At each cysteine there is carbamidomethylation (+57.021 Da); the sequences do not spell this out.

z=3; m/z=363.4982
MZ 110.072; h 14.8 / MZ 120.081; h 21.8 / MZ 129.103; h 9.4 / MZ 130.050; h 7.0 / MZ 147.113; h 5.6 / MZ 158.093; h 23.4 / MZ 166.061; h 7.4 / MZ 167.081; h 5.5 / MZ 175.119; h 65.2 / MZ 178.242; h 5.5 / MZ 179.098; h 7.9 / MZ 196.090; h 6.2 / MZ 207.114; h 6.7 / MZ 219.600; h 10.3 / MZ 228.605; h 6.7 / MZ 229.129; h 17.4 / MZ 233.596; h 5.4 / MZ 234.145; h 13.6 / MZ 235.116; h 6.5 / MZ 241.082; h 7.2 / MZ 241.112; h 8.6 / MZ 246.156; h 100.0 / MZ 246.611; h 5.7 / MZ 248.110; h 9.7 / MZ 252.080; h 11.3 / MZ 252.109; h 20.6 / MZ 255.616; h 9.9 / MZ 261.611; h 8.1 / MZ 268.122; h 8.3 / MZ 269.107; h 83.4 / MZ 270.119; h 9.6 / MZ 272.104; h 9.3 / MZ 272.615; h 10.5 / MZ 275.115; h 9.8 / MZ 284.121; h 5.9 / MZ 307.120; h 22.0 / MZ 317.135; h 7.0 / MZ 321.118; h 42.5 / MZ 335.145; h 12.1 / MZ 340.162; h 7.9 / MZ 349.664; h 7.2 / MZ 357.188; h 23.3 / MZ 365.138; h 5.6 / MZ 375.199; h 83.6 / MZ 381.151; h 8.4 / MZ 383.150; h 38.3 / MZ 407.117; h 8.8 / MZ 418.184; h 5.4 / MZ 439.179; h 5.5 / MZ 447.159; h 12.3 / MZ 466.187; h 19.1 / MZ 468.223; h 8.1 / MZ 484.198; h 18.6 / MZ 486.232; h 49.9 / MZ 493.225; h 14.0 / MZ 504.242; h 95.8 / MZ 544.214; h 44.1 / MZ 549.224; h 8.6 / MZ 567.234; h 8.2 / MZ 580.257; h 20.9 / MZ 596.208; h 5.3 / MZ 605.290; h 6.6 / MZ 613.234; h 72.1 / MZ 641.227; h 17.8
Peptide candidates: {"MHNTTEEAR": "high"}
Mods: none; Formula: C42H69N15O17S; Monoisotopic mass: 1087.4717 Da; Mass error: +1.0 ppm; Bond coverage: 7 of 8; Stretches of unproven order: M1-H2
Assigned peaks: {"immonium H": 110.072, "y1-NH3": 158.093, "y1": 175.119, "y3-H2O++": 179.098, "y2-NH3": 229.129, "b4-H2O++": 233.596, "a2": 241.112, "y2": 246.156, "internal-HN": 252.109, "b2": 269.107, "b5-H2O++": 284.121, "y3-H2O": 357.188, "b3-H2O": 365.138, "y3": 375.199, "b3": 383.150, "b4-H2O": 466.187, "b4": 484.198, "y4-H2O": 486.232, "y4": 504.242, "b5-H2O": 567.234, "y5": 605.290}

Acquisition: The analysed material came from Moorella thermoacetica ATCC 39073. The enzyme used for digestion was trypsin. Precursors were fragmented using HCD; instrument: Orbitrap Fusion Lumos.